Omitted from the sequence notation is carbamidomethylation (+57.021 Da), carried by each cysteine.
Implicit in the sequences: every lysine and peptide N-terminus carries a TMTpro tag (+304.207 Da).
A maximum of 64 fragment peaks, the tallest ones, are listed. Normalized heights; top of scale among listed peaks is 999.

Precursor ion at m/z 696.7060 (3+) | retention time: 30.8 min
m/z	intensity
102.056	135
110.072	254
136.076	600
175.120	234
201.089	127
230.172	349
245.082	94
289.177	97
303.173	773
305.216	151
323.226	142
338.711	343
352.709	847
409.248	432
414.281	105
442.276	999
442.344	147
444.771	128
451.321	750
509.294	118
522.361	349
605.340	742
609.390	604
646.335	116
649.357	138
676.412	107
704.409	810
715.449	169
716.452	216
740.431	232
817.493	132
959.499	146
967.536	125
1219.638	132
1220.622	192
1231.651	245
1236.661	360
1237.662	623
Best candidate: HYVIAESDEMSAK
Estimated probability: 0.99
PTMs: only the fixed ones; Share of listed intensity explained: 70%; Bonds covered: 11 of 12; Protein: UDP-N-acetylglucosamine transferase subunit ALG14 (Alg14, Q9D081); Taxon: Mus musculus
Fragment matches: 451.321 y1 | 522.361 y2 | 609.390 y3 | 740.431 y4 | 442.276 b1 | 605.340 b2 | 303.173 b2^2+ | 704.409 b3 | 352.709 b3^2+ | 817.493 b4 | 409.248 b4^2+ | 444.771 b5^2+ | 509.294 b6^2+ | 1219.638 b8 | 414.281 a1 | 676.412 a3 | 201.089 int. AE | 102.056 imm E | 110.072 imm H | 136.076 imm Y | 305.216 whole tag

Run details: Organism(s): Mus musculus. Recorded for this sample: material: medial prefrontal cortex. The protein sample was treated with trypsin for digestion. Source instrument: Orbitrap Fusion Lumos.